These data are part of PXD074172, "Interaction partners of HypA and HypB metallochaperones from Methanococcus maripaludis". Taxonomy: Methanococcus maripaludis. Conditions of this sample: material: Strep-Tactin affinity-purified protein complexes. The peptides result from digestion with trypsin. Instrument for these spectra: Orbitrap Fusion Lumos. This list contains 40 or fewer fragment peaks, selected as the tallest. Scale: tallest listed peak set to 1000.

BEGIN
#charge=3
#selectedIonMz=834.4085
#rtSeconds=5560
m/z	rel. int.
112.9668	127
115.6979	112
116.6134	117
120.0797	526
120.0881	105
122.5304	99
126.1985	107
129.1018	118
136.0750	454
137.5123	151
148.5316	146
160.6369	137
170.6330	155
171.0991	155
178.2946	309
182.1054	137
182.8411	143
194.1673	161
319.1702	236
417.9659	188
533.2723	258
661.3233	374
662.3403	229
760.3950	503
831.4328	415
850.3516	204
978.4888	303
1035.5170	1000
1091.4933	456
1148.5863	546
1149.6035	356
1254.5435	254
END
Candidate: LFTEDDELQYVLGFAVQDVSGR (toss-up); else IFTEDDELQYVLGFAVQDVSGR (toss-up)
Fragment annotation, taking the likeliest candidate: 1035.5170 is y10 | 1148.5863 is y11 | 120.0797 is imm. F | 760.3950 is y7 | 1091.4933 is b9 | 136.0750 is imm. Y | 831.4328 is y8 | 661.3233 is y6 | 978.4888 is y9 | 533.2723 is y5 | 1254.5435 is b10 | 319.1702 is y3 | 850.3516 is b7